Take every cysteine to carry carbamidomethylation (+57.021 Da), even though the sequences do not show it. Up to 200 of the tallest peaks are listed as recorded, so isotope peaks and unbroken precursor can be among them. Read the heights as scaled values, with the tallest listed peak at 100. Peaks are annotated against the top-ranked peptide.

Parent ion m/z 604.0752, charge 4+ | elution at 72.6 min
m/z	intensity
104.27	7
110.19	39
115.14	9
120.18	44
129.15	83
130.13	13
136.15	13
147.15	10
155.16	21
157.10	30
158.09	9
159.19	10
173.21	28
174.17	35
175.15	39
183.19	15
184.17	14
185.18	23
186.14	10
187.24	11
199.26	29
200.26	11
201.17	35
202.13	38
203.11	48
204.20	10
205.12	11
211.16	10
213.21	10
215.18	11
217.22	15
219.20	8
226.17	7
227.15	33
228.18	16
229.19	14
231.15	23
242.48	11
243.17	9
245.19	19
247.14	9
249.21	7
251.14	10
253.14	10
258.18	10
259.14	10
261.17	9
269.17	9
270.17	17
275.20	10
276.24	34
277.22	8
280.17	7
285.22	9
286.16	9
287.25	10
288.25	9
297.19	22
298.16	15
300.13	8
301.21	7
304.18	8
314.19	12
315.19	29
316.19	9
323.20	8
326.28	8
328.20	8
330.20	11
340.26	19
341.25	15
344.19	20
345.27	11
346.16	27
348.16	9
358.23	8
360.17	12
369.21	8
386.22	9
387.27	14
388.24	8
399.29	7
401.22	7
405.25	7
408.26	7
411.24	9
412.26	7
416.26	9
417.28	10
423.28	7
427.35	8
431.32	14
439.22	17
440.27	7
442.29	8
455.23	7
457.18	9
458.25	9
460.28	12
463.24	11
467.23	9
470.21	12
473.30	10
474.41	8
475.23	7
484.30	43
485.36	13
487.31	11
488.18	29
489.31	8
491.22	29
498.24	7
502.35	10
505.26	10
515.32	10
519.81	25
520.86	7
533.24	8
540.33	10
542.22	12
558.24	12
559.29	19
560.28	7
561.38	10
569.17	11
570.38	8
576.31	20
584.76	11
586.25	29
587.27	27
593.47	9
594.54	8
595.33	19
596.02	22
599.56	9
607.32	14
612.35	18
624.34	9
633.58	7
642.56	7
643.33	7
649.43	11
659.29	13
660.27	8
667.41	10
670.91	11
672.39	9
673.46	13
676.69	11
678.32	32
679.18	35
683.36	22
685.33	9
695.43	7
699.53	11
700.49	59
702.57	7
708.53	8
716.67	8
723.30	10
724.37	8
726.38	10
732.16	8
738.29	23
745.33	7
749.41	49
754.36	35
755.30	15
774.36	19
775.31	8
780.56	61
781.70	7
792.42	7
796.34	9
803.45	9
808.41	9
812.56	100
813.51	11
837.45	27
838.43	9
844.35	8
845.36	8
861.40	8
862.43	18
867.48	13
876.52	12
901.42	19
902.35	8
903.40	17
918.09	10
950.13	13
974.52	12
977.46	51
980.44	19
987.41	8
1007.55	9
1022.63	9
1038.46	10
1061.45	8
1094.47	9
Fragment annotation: 110.19 = immonium H; 120.18 = immonium F; 174.17 = a2; 175.15 = y1; 202.13 = b2; 297.19 = b3-H2O; 315.19 = b3; 386.22 = b4; 387.27 = y3; 484.30 = y4; 485.36 = y4 isotope; 498.24 = b5-NH3; 515.32 = b5; 593.47 = y10++; 612.35 = y5; 683.36 = y6; 699.53 = y12++; 700.49 = y18+++; 754.36 = y7; 755.30 = y7 isotope; 812.56 = y14++; 876.52 = y15++; 901.42 = y8 or b16++; 950.13 = y16++
Candidate: NSIAEFKPEIVFHM[Oxidation]AAQPLVR
Posterior probability: 99%
Molecular formula: C110H173N29O30S
Calculated monoisotopic mass: 2412.2624 Da
Neutral mass: 2412.272 Da
Order not fixed by the main ion series: N1-S2, P8-E9, I10-V11, F12-M14, L19-V20

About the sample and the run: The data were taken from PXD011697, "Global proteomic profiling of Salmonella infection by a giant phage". The sample material stems from Salmonella phage SPN3US. Conditions of this sample: material: cells; medium: M9CA medium with glucose. Protein cleavage by trypsin. Tandem mass spectra were obtained on Orbitrap Fusion Lumos. Fragments were measured at unit resolution, so match them within 0.5 m/z.